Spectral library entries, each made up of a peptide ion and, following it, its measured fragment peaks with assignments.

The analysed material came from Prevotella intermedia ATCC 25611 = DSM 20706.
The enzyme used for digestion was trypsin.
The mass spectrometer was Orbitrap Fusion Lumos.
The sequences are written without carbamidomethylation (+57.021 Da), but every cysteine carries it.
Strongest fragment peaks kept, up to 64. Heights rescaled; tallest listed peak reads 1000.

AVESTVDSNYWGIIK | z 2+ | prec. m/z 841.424
102.055, 73 = imm. E
110.071, 69
120.080, 102
129.102, 209 = y1-H2O+
130.086, 91 = y1-NH3+
136.076, 106 = imm. Y
143.118, 902 = a2+
147.113, 227 = y1+
159.092, 100 = imm. W
171.076, 63 = ST-H2O internal
171.113, 892 = b2+
173.128, 58 = TV-CO internal
175.119, 99
178.245, 70
183.113, 49 = TV-H2O internal
189.087, 58 = ST internal
199.071, 121 = ES-H2O internal
201.123, 83 = TV internal
202.107, 53
217.082, 56 = ES internal
229.118, 110 = VE internal
260.197, 246 = y2+
270.145, 54
282.108, 113
300.119, 220
300.155, 261 = b3+
316.151, 61 = VES internal
341.182, 53
359.192, 58 = a4+
369.177, 72 = b4-H2O+
371.156, 51
373.281, 60 = y3+
381.177, 76
387.189, 72 = b4+
399.188, 105
399.223, 48
430.302, 438 = y4+
452.178, 53
452.214, 159
470.225, 194 = b5-H2O+
480.173, 60 = DSNY internal
514.251, 60
551.284, 49
616.382, 396 = y5+
666.251, 78
723.274, 98
779.444, 180 = y6+
819.334, 51
836.357, 95
878.355, 53
893.488, 157 = y7+
980.520, 421 = y8+
1057.563, 481
1077.538, 72 = y9-H2O+
1078.523, 74 = y9-NH3+
1095.546, 1000 = y9+
1170.649, 62
1194.614, 668 = y10+
1295.662, 267 = y11+
1299.691, 64
1346.674, 63
1382.692, 350 = y12+
1493.722, 72 = y13-H2O+
1511.733, 206 = y13+
Match confidence: very high, 99%

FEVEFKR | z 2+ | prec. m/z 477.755
102.055, 53 = imm. E
120.081, 979 = imm. F
129.102, 49
136.075, 11
175.119, 202 = y1+
183.113, 17
186.091, 72
201.123, 55 = EV-CO internal
204.102, 13
211.108, 13 = EV-H2O internal
229.118, 46 = EV internal
231.113, 20
249.123, 715 = a2+
276.171, 28 = FK internal
277.118, 538 = b2+
281.161, 23 = y4-H2O++
286.187, 18 = y2-NH3+
303.214, 46 = y2+
339.700, 146 = y5++
376.187, 40 = b3+
395.216, 126 = y6-H2O++
404.222, 48 = y6++
433.256, 28 = y3-NH3+
450.282, 263 = y3+
459.745, 42
544.288, 10
561.314, 29 = y4-H2O+
562.303, 16 = y4-NH3+
579.325, 488 = y4+
660.382, 11 = y5-H2O+
661.367, 38 = y5-NH3+
678.393, 1000 = y5+
789.424, 51 = y6-H2O+
807.435, 293 = y6+
817.419, 15
Match confidence: very high, 99%

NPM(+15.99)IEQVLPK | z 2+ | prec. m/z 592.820
86.096, 173 = imm. L/I
120.080, 109
129.102, 116 = y1-H2O+
130.086, 40 = y1-NH3+
136.075, 43
147.113, 145 = y1+
157.133, 274
175.119, 35
178.246, 48
184.108, 77 = a2+
185.128, 160
195.076, 57 = b2-NH3+
212.103, 69 = b2+
221.128, 135
226.155, 139 = y2-H2O+
233.131, 42
244.165, 1000 = y2+
245.095, 113 = PM(+15.99) internal
249.123, 88
260.196, 44
261.087, 95
325.085, 134
341.128, 38 = b3-H2O+
342.112, 45 = b3-NH3+
357.177, 45 = EQV internal
357.250, 152 = y3+
358.179, 51 = PM(+15.99)I internal
359.138, 95 = b3+
368.164, 37
418.267, 53
455.274, 75
470.261, 51 = IEQV internal
472.221, 41 = b4+
490.753, 46
491.254, 54
503.800, 192 = y9-CH4SO++
508.792, 66
535.799, 474 = y9++
543.795, 155
551.816, 47
560.820, 44 = precursor-CH4SO++
575.794, 202
582.811, 37
583.346, 50
583.813, 48 = precursor-H2O++
584.376, 88 = y5+
615.281, 52 = PM(+15.99)IEQ internal
648.338, 52
653.260, 43
713.418, 243 = y6+
714.349, 97 = PM(+15.99)IEQV internal
729.324, 73 = b6+
748.383, 83
749.386, 144
750.388, 194
826.503, 339 = y7+
827.431, 46
828.393, 74 = b7+
896.453, 88
897.456, 181
909.539, 85 = y8-CH4SO+
973.537, 113 = y8+
997.501, 99
998.504, 247
Match confidence: very high, 99%

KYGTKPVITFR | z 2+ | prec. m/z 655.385
89.199, 28
100.713, 28
101.107, 61 = a1+
102.054, 33
110.071, 85
110.256, 36
120.081, 51 = imm. F
121.710, 31
125.151, 38
129.102, 1000
130.086, 59
136.076, 128 = imm. Y
136.429, 39
138.358, 36
139.282, 36
147.113, 105
160.684, 43
163.457, 41
173.701, 51
175.119, 192 = y1+
187.144, 58
188.139, 44
197.425, 50
226.119, 65
230.150, 49 = TK internal
232.141, 58
242.150, 47
244.129, 63
247.145, 83
287.953, 49
293.171, 55
370.000, 48
450.237, 69 = b4+
477.277, 55
509.807, 84 = y9++
525.227, 69
569.768, 58
578.332, 126 = b5+
591.340, 266 = y10++
607.286, 114
610.371, 113
615.831, 52
621.265, 88
623.299, 85
638.368, 68
645.843, 62
646.381, 135 = precursor-H2O++
646.777, 66
646.878, 187 = precursor-NH3++
647.362, 81
732.444, 706 = y6+
828.436, 63
860.539, 101 = y7+
954.679, 60
961.592, 77 = y8+
983.261, 65
1018.610, 520 = y9+
1033.502, 87
1034.511, 103
1065.430, 124
1066.439, 124
1180.460, 70
1181.675, 218 = y10+
1182.468, 71
Match confidence: very high, 99%